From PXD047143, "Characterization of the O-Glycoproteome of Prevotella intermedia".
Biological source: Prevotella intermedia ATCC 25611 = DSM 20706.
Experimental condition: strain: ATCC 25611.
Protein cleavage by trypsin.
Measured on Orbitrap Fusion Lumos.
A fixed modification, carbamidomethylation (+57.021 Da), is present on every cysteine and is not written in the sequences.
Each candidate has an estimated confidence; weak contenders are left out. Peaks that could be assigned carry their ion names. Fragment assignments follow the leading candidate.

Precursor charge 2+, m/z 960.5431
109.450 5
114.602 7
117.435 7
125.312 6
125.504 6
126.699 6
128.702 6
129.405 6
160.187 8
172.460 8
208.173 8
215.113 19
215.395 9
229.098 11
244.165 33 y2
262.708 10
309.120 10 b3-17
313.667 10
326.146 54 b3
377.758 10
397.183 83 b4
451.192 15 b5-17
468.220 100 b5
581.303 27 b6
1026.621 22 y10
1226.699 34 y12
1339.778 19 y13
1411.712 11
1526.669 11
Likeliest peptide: (+26)-NGQAALIEAGEVAVTIIPK
Match confidence: 35%
Not ruled out: anything else [65%]
Measured neutral mass: 1919.072 Da